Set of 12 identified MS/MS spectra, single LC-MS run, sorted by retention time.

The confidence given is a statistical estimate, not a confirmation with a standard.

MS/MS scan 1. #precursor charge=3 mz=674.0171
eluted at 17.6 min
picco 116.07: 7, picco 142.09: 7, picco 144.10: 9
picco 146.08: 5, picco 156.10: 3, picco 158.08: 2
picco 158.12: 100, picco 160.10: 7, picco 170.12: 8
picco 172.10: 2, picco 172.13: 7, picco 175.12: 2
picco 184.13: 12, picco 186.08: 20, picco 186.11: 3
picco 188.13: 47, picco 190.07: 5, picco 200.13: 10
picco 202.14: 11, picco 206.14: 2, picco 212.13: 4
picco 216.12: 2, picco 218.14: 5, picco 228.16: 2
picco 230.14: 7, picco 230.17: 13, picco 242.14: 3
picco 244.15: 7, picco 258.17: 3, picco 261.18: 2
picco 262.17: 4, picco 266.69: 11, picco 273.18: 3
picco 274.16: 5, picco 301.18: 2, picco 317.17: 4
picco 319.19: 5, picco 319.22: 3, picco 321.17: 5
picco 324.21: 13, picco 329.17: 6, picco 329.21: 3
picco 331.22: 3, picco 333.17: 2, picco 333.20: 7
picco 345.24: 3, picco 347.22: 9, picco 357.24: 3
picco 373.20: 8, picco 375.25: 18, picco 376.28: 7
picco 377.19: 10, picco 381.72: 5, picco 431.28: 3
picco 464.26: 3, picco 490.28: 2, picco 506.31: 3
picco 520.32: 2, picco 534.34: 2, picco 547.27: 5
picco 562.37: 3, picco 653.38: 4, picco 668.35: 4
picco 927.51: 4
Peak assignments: 376.28 is y1 | 266.69 is y2^2+ | 324.21 is y3^2+ | 381.72 is y4^2+ | 547.27 is y7^2+ | 927.51 is b6 | 464.26 is b6^2+ | 668.35 is prec-NH3^3+ | 230.17 is cleaved tag
Candidate peptides:
* (+229.16)-SRLEPDSEDDDRK(+229.16) [highly likely, 90%]
Formula: C77[13C]8H140N22[15N]2O32
Backbone bonds with an ion: 5 of 12
Protein's organism: Mus musculus

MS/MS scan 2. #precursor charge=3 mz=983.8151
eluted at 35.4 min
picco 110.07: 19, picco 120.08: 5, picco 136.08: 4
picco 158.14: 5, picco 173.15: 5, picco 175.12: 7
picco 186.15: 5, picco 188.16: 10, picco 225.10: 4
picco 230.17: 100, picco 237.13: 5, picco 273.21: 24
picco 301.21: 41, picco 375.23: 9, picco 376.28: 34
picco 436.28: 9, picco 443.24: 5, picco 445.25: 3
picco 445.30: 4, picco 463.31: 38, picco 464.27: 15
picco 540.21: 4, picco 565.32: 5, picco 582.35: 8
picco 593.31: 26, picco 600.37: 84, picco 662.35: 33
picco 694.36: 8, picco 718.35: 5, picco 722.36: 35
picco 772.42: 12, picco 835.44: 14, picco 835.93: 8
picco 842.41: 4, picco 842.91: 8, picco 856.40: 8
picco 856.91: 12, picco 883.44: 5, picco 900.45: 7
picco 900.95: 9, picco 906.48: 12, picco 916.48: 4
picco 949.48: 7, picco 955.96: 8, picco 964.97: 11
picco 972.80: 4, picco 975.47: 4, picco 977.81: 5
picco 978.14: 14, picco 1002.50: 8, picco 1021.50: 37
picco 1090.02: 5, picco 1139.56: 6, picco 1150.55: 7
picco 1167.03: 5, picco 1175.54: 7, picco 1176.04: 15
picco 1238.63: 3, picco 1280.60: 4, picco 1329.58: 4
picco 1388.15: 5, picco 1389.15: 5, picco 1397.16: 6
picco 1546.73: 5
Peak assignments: 376.28 is y1 | 463.31 is y2 | 600.37 is y3 | 772.42 is y5 | 1002.50 is y7 | 1139.56 is y8 | 1238.63 is y9 | 835.93 is y12^2+ | 900.45 is y13^2+ | 964.97 is y14^2+ | 301.21 is b1 | 464.27 is b2 | 593.31 is b3 | 722.36 is b4 | 835.44 is b5 | 906.48 is b6 | 1021.50 is b7 | 1150.55 is b8 | 718.35 is b10^2+ | 856.40 is b12^2+ | 1175.54 is b18^2+ | 445.30 is y2-H2O | 582.35 is y3-H2O | 883.44 is y6-H2O | 955.96 is y14-H2O^2+ | 1167.03 is b18-NH3^2+ | 273.21 is a1 | 436.28 is a2 | 565.32 is a3 | 694.36 is a4 | 977.81 is prec-H2O^3+ | 978.14 is prec-NH3^3+ | 225.10 is internal HS | 237.13 is internal VH | 110.07 is H immonium | 120.08 is F immonium | 136.08 is Y immonium | 230.17 is cleaved tag | 856.91 is b12^2+ M+1 | 900.95 is y13^2+ M+1 | 1176.04 is b18^2+ M+1
Candidate peptides:
* (+229.16)-AYEEIADEERFEVHTEGDHSK(+229.16) [almost certain, 99%]
Formula: C122[13C]8H195N31[15N]2O45
Backbone bonds with an ion: 17 of 20
Protein's organism: Mus musculus

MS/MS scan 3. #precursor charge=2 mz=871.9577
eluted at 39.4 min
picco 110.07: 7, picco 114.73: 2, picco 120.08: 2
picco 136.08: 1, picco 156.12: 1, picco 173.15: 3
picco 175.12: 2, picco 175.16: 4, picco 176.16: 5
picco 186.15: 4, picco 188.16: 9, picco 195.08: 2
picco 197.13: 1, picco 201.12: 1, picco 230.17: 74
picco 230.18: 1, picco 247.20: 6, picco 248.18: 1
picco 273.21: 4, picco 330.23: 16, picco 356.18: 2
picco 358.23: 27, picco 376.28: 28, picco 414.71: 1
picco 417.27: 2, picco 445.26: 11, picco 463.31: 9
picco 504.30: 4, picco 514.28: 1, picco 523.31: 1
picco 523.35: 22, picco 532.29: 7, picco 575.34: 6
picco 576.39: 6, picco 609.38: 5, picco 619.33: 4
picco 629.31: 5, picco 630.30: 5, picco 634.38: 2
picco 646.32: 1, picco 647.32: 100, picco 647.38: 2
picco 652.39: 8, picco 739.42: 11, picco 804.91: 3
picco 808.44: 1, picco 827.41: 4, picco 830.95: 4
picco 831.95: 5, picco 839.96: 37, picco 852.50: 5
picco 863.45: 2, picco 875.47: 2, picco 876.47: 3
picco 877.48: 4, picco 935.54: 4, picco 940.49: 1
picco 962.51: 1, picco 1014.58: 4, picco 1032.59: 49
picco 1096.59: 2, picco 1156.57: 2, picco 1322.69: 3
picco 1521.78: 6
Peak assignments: 376.28 is y1 | 523.35 is y2 | 652.39 is y3 | 739.42 is y4 | 852.50 is y5 | 1096.59 is y7 | 358.23 is b1 | 445.26 is b2 | 532.29 is b3 | 647.32 is b4 | 634.38 is y3-H2O | 935.54 is y6-CH4SO | 1032.59 is y7-CH4SO | 514.28 is b3-H2O | 629.31 is b4-H2O | 630.30 is b4-NH3 | 827.41 is b6-CH4SO | 940.49 is b7-CH4SO | 1156.57 is b9-CH4SO | 330.23 is a1 | 417.27 is a2 | 504.30 is a3 | 619.33 is a4 | 839.96 is prec-CH4SO^2+ | 201.12 is internal LS | 120.08 is F immonium | 230.17 is cleaved tag
Candidate peptides:
* (+229.16)-QSSDPM(+15.99)LSEFK(+229.16) [almost certain, 99%]
Formula: C70[13C]8H125N15[15N]2O25S
Backbone bonds with an ion: 9 of 10
Protein's organism: Mus musculus

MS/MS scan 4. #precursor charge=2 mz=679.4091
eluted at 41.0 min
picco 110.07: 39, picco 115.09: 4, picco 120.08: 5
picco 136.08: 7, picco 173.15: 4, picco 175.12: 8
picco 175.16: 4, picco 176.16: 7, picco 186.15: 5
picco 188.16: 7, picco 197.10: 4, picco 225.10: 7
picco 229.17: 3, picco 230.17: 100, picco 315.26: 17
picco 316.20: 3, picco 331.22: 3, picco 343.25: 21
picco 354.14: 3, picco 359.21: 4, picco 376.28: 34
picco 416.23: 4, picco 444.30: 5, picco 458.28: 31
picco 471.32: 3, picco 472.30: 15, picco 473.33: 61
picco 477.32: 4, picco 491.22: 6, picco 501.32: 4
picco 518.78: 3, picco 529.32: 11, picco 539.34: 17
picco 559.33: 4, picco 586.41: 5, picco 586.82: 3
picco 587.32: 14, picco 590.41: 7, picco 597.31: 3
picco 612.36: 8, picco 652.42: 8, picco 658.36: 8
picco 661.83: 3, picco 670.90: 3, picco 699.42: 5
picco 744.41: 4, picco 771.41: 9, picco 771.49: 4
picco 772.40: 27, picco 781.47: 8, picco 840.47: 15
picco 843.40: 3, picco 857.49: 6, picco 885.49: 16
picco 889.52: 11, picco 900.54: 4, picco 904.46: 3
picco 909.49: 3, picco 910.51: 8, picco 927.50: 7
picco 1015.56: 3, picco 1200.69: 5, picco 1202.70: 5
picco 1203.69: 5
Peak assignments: 376.28 is y1 | 473.33 is y2 | 586.41 is y3 | 771.49 is y5 | 900.54 is y6 | 1015.56 is y7 | 343.25 is b1 | 458.28 is b2 | 587.32 is b3 | 658.36 is b4 | 772.40 is b5 | 885.49 is b6 | 315.26 is a1 | 559.33 is a3 | 744.41 is a5 | 857.49 is a6 | 670.90 is prec-NH3^2+ | 230.17 is cleaved tag
Candidate peptides:
* (+229.16)-LDEANLPK(+229.16) [almost certain, 99%]
Formula: C55[13C]8H106N12[15N]2O18
Backbone bonds with an ion: 7 of 7
Protein's organism: Mus musculus
Looks chimeric with: (+229.16)-EGLM(+15.99)LDSHEELYK(+229.16) (3+), giving 416.23 is b2 | 529.32 is b3 | 539.34 is y2 | 652.42 is y3 | 781.47 is y4 | 904.46 is b6 | 910.51 is y5

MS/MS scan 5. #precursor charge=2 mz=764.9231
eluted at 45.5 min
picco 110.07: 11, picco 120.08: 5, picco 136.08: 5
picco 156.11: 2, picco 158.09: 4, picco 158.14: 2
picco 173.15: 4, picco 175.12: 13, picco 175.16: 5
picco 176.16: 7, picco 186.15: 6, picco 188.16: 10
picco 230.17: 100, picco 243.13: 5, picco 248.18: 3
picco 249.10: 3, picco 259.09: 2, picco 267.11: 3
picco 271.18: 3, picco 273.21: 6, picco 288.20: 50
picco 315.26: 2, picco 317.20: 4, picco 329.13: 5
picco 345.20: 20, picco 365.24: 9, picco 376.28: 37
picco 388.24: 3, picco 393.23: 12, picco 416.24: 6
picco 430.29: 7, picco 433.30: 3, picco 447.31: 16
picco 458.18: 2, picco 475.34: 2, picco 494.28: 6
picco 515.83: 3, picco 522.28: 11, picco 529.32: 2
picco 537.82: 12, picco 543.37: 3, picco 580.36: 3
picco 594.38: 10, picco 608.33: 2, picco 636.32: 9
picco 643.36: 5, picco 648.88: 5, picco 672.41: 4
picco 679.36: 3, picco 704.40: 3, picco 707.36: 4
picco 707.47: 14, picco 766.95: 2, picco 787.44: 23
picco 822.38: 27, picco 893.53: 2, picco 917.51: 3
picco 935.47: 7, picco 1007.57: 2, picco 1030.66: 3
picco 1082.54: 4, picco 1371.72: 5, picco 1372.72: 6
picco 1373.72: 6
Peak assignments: 376.28 is y1 | 447.31 is y2 | 594.38 is y3 | 707.47 is y4 | 893.53 is y6 | 1007.57 is y7 | 393.23 is b1 | 522.28 is b2 | 636.32 is b3 | 707.36 is b4 | 822.38 is b5 | 935.47 is b6 | 1082.54 is b7 | 430.29 is y2-NH3 | 365.24 is a1 | 494.28 is a2 | 608.33 is a3 | 679.36 is a4 | 120.08 is F immonium | 136.08 is Y immonium | 230.17 is cleaved tag
Candidate peptides:
* (+229.16)-YENADLFAK(+229.16) [almost certain, 99%]
Formula: C65[13C]8H111N13[15N]2O20
Backbone bonds with an ion: 8 of 8
Protein's organism: Mus musculus

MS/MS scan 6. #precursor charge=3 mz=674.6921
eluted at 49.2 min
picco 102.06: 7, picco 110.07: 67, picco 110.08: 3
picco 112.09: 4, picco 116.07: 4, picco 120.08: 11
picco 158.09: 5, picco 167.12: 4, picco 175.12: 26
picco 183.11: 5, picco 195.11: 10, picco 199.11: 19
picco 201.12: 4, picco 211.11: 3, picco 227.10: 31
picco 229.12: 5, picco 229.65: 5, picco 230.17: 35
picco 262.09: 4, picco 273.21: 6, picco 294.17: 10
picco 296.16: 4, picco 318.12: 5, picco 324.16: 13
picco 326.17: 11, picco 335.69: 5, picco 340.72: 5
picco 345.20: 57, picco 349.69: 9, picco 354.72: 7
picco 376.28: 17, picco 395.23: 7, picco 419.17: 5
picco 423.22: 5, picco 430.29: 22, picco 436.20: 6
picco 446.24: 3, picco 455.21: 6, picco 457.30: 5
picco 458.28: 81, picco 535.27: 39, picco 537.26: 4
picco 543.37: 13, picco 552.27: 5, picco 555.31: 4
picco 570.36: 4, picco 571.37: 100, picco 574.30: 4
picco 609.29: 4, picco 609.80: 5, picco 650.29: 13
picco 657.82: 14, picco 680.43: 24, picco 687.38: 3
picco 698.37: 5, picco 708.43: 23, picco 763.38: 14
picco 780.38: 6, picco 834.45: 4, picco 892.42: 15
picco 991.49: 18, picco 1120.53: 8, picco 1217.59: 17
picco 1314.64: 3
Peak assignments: 175.12 is y1 | 436.20 is y3 | 535.27 is y4 | 650.29 is y5 | 763.38 is y6 | 892.42 is y7 | 991.49 is y8 | 1120.53 is y9 | 1217.59 is y10 | 609.29 is y10^2+ | 1314.64 is y11 | 657.82 is y11^2+ | 345.20 is b1 | 458.28 is b2 | 571.37 is b3 | 708.43 is b4 | 354.72 is b4^2+ | 158.09 is y1-NH3 | 318.12 is y2-NH3 | 419.17 is y3-NH3 | 430.29 is a2 | 543.37 is a3 | 680.43 is a4 | 167.12 is internal PP-CO | 183.11 is internal VT-H2O | 195.11 is internal PP | 199.11 is internal PE-CO | 201.12 is internal VT | 211.11 is internal EV-H2O | 227.10 is internal PE | 229.12 is internal EV | 262.09 is internal TC(+57.02) | 324.16 is internal PPE | 326.17 is internal PEV | 423.22 is internal PPEV | 455.21 is internal PEVE | 552.27 is internal PPEVE | 102.06 is E immonium | 110.07 is H immonium | 112.09 is R-NH3 immonium | 230.17 is cleaved tag | 609.80 is y10^2+ M+1
Candidate peptides:
* (+229.16)-DILHPPEVELDVTC(+57.02)R [almost certain, 99%]
Formula: C85[13C]4H145N22[15N]O28S
Backbone bonds with an ion: 13 of 14
Protein's organism: Mus musculus

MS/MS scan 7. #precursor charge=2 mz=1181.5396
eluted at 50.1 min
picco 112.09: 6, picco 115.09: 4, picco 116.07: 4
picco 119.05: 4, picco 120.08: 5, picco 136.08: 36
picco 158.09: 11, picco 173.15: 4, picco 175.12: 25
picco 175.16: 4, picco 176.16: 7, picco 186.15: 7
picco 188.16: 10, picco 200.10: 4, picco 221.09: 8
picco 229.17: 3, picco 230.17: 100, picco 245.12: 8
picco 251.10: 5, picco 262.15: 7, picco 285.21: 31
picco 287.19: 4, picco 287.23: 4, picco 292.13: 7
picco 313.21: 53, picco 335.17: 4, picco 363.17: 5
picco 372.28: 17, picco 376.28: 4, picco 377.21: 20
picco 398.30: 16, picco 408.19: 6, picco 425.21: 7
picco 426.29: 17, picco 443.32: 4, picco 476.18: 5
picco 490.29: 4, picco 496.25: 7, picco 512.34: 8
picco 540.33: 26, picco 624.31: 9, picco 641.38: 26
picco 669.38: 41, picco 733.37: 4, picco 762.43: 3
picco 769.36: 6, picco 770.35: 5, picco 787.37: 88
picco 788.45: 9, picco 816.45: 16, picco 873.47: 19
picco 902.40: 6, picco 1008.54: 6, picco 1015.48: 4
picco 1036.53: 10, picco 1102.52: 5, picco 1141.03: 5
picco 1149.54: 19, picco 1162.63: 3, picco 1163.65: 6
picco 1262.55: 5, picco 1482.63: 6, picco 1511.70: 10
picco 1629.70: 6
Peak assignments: 175.12 is y1 | 262.15 is y2 | 425.21 is y3 | 496.25 is y4 | 624.31 is y6 | 787.37 is y7 | 902.40 is y8 | 1015.48 is y9 | 1102.52 is y10 | 1262.55 is y11 | 1482.63 is y13 | 1629.70 is y14 | 377.21 is b1 | 490.29 is b2 | 733.37 is b4 | 158.09 is y1-NH3 | 245.12 is y2-NH3 | 408.19 is y3-NH3 | 769.36 is y7-H2O | 770.35 is y7-NH3 | 426.29 is b2-CH4SO | 540.33 is b3-CH4SO | 669.38 is b4-CH4SO | 816.45 is b5-CH4SO | 873.47 is b6-CH4SO | 1036.53 is b7-CH4SO | 1511.70 is b11-CH4SO | 1149.54 is prec-CH4SO^2+ | 200.10 is internal GAA | 292.13 is internal YGA | 363.17 is internal YGAA | 476.18 is internal C(+57.02)SLD | 112.09 is R-NH3 immonium | 120.08 is F immonium | 136.08 is Y immonium | 230.17 is cleaved tag
Candidate peptides:
* (+229.16)-M(+15.99)INEFGYC(+57.02)SLDYGAAYSR [almost certain, 99%]
Formula: C101[13C]4H153N24[15N]O33S2
Backbone bonds with an ion: 14 of 17
Protein's organism: Mus musculus

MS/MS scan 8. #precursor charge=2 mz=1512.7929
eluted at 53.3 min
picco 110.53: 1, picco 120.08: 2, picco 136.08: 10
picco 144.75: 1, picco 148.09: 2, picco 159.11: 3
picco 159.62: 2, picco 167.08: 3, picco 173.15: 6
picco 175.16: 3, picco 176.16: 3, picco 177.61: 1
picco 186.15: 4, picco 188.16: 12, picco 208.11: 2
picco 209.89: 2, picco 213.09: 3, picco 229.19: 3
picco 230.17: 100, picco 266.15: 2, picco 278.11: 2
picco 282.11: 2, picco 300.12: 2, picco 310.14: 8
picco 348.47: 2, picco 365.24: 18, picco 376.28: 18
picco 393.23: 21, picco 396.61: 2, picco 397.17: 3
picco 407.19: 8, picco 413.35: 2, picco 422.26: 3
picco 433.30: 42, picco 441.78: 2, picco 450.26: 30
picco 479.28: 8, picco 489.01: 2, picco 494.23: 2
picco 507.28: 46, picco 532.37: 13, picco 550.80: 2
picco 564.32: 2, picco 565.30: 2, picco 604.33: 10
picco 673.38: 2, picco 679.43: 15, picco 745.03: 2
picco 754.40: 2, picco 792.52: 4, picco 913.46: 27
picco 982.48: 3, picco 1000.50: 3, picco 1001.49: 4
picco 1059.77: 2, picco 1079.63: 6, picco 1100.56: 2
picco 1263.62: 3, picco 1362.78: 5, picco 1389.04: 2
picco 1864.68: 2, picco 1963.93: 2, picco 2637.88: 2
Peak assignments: 376.28 is y1 | 433.30 is y2 | 532.37 is y3 | 679.43 is y4 | 792.52 is y5 | 1079.63 is y8 | 1362.78 is y11 | 393.23 is b1 | 450.26 is b2 | 507.28 is b3 | 604.33 is b4 | 913.46 is b7 | 1000.50 is b8 | 982.48 is b8-H2O | 365.24 is a1 | 422.26 is a2 | 479.28 is a3 | 213.09 is internal PD | 282.11 is internal PDS-H2O | 300.12 is internal PDS | 310.14 is internal PPD | 397.17 is internal PPDS | 407.19 is internal PPPD | 494.23 is internal PPPDS | 120.08 is F immonium | 136.08 is Y immonium | 230.17 is cleaved tag | 1001.49 is b8 M+1
Candidate peptides:
* (+229.16)-YGGPPPDSVYSGQQPSVGTEIFVGK(+229.16) [almost certain, 99%]
Formula: C132[13C]8H212N30[15N]2O42
Backbone bonds with an ion: 13 of 24
Protein's organism: Mus musculus

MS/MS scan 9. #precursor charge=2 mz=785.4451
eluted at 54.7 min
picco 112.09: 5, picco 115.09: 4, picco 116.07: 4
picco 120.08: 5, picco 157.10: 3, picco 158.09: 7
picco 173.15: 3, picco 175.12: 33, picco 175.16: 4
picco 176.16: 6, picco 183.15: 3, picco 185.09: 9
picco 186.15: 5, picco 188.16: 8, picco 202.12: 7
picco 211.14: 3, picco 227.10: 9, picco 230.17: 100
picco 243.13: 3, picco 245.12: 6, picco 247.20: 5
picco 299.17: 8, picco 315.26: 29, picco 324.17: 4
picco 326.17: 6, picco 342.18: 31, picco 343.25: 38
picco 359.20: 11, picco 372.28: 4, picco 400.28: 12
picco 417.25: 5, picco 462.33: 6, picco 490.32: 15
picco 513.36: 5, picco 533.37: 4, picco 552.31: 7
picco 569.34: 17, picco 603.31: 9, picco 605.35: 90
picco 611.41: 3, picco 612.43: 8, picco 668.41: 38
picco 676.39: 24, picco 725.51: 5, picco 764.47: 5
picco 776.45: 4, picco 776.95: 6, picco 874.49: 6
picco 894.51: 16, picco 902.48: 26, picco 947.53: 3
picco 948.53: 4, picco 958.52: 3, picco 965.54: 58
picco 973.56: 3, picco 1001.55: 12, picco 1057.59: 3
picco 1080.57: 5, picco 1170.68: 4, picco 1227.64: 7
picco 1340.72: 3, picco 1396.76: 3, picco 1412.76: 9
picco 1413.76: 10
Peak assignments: 175.12 is y1 | 359.20 is y3 | 569.34 is y5 | 668.41 is y6 | 894.51 is y8 | 965.54 is y9 | 1080.57 is y10 | 1227.64 is y11 | 343.25 is b1 | 490.32 is b2 | 605.35 is b3 | 676.39 is b4 | 902.48 is b6 | 1001.55 is b7 | 158.09 is y1-NH3 | 245.12 is y2-NH3 | 342.18 is y3-NH3 | 552.31 is y5-NH3 | 947.53 is y9-H2O | 315.26 is a1 | 462.33 is a2 | 874.49 is a6 | 973.56 is a7 | 157.10 is internal PS-CO | 183.15 is internal PL-CO | 185.09 is internal PS | 211.14 is internal PL | 227.10 is internal PE | 326.17 is internal PEV | 112.09 is R-NH3 immonium | 120.08 is F immonium | 230.17 is cleaved tag | 948.53 is y9-H2O M+1
Candidate peptides:
* (+229.16)-LFDAPEVPLPSR [almost certain, 99%]
Formula: C70[13C]4H117N16[15N]O20
Backbone bonds with an ion: 8 of 11
Protein's organism: Mus musculus

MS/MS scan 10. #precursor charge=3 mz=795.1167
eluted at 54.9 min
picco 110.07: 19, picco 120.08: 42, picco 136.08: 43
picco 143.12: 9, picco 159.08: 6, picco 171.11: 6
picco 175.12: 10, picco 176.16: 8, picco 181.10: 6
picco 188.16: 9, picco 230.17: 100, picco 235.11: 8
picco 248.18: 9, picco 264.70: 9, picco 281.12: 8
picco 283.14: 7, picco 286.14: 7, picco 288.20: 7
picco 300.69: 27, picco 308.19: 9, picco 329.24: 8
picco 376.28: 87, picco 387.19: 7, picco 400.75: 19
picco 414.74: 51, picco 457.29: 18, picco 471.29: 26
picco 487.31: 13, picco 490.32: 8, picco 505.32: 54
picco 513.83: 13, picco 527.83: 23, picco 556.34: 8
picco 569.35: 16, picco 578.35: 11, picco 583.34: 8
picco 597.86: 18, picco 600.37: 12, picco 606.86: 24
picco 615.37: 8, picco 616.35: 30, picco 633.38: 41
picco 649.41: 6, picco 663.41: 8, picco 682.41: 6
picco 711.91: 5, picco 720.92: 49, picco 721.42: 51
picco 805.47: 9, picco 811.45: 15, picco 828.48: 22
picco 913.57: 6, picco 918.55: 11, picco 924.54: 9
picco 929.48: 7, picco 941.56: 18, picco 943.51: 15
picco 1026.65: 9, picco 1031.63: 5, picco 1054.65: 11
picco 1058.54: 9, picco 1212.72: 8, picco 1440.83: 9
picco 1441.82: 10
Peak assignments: 376.28 is y1 | 505.32 is y2 | 633.38 is y3 | 943.51 is y5 | 1058.54 is y6 | 329.24 is b1 | 600.37 is b3 | 300.69 is b3^2+ | 828.48 is b5 | 414.74 is b5^2+ | 941.56 is b6 | 471.29 is b6^2+ | 1054.65 is b7 | 527.83 is b7^2+ | 578.35 is b8^2+ | 1212.72 is b9 | 606.86 is b9^2+ | 663.41 is b10^2+ | 1440.83 is b11 | 720.92 is b11^2+ | 487.31 is y2-H2O | 615.37 is y3-H2O | 616.35 is y3-NH3 | 308.19 is y3-H2O^2+ | 583.34 is b3-NH3 | 682.41 is b4-NH3 | 811.45 is b5-NH3 | 924.54 is b6-NH3 | 569.35 is b8-H2O^2+ | 597.86 is b9-H2O^2+ | 711.91 is b11-H2O^2+ | 913.57 is a6 | 1026.65 is a7 | 143.12 is internal GL-CO | 159.08 is internal TG | 171.11 is internal GL | 286.14 is internal GLD | 387.19 is internal TGLD | 120.08 is F immonium | 136.08 is Y immonium | 230.17 is cleaved tag | 721.42 is b11^2+ M+1 | 1441.82 is b11 M+1
Candidate peptides:
* (+229.16)-VRDVELLTGLDFYQEK(+229.16) [almost certain, 99%]
Formula: C103[13C]8H177N23[15N]2O32
Backbone bonds with an ion: 12 of 15
Protein's organism: Mus musculus

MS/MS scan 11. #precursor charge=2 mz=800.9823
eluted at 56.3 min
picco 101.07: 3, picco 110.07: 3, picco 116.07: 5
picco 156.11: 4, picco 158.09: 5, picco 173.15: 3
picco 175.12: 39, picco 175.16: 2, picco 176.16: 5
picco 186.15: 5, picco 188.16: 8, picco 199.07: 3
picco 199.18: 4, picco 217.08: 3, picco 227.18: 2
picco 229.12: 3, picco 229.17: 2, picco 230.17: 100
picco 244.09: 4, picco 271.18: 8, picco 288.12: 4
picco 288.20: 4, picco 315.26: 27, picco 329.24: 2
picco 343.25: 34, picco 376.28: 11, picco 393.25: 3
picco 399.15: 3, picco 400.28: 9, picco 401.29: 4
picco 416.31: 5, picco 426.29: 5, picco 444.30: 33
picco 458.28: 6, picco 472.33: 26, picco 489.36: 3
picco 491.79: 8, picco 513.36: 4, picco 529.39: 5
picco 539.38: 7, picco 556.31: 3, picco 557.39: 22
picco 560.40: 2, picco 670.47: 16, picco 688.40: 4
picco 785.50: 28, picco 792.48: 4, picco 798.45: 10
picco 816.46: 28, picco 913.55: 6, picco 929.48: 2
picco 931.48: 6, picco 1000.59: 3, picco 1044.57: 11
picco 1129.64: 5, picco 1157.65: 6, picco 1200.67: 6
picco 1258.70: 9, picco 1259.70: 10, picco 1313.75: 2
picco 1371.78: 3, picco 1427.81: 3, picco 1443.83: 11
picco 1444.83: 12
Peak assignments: 175.12 is y1 | 288.20 is y2 | 401.29 is y3 | 472.33 is y4 | 688.40 is y6 | 816.46 is y7 | 931.48 is y8 | 1044.57 is y9 | 1157.65 is y10 | 1258.70 is y11 | 343.25 is b1 | 444.30 is b2 | 557.39 is b3 | 670.47 is b4 | 785.50 is b5 | 913.55 is b6 | 1000.59 is b7 | 1129.64 is b8 | 1200.67 is b9 | 1313.75 is b10 | 158.09 is y1-NH3 | 271.18 is y2-NH3 | 798.45 is y7-H2O | 426.29 is b2-H2O | 539.38 is b3-H2O | 315.26 is a1 | 416.31 is a2 | 529.39 is a3 | 199.07 is internal SE-H2O | 199.18 is internal IL-CO | 217.08 is internal SE | 227.18 is internal IL | 229.12 is internal LD | 244.09 is internal DQ | 288.12 is internal SEA | 101.07 is Q immonium | 230.17 is cleaved tag | 1259.70 is y11 M+1
Candidate peptides:
* (+229.16)-LTILDQSEALIR [almost certain, 99%]
Formula: C68[13C]4H126N17[15N]O22
Backbone bonds with an ion: 11 of 11
Protein's organism: Mus musculus

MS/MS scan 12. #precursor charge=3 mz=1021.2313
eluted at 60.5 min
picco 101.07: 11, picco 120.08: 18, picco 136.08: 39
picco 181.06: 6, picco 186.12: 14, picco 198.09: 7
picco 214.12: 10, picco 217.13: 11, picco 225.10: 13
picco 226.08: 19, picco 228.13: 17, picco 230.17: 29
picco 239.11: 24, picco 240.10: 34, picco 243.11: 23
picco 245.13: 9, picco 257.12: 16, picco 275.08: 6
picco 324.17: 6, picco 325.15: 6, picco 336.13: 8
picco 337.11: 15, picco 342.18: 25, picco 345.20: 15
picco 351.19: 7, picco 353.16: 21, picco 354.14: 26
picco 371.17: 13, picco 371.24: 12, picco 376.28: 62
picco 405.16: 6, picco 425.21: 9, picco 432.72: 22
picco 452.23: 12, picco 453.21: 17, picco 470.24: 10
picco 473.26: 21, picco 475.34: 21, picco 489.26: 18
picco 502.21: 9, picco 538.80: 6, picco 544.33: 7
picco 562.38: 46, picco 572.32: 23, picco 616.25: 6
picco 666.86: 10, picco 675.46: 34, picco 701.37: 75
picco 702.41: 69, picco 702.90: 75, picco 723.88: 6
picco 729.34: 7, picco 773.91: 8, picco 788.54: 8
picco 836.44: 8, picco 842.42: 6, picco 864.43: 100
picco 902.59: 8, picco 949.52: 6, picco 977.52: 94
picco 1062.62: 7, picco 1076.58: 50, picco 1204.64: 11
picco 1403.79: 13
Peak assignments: 376.28 is y1 | 475.34 is y2 | 562.38 is y3 | 675.46 is y4 | 788.54 is y5 | 902.59 is y6 | 1062.62 is y7 | 1403.79 is y10 | 702.41 is y10^2+ | 345.20 is b1 | 473.26 is b2 | 572.32 is b3 | 701.37 is b4 | 864.43 is b5 | 977.52 is b6 | 1076.58 is b7 | 1204.64 is b8 | 544.33 is a3 | 836.44 is a5 | 949.52 is a6 | 186.12 is internal NV-CO | 214.12 is internal NV | 217.13 is internal PF-CO | 228.13 is internal QV | 243.11 is internal QN | 245.13 is internal PF | 257.12 is internal QQ | 275.08 is internal C(+57.02)N | 342.18 is internal QNV | 371.17 is internal QQN | 405.16 is internal PFC(+57.02) | 470.24 is internal VQQN | 502.21 is internal PPFC(+57.02) | 616.25 is internal PPFC(+57.02)N | 729.34 is internal PPFC(+57.02)NL | 101.07 is Q immonium | 120.08 is F immonium | 136.08 is Y immonium | 230.17 is cleaved tag | 702.90 is y10^2+ M+1
Candidate peptides:
* (+229.16)-DQVEYLVQQNVIPPFC(+57.02)NLLSVK(+229.16) [almost certain, 99%]
Formula: C134[13C]8H227N31[15N]2O39S
Backbone bonds with an ion: 16 of 21
Protein's organism: Mus musculus

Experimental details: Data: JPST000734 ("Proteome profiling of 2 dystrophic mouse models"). Sample source (organism): Mus musculus. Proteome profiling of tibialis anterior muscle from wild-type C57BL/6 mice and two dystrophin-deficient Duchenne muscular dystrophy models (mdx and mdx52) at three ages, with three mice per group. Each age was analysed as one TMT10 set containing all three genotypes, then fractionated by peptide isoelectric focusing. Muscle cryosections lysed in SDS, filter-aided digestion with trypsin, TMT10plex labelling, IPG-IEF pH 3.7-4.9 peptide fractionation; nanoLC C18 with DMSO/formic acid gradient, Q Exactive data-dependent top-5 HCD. Protease for the digest: trypsin. Precursors were fragmented using HCD; instrument: Q Exactive.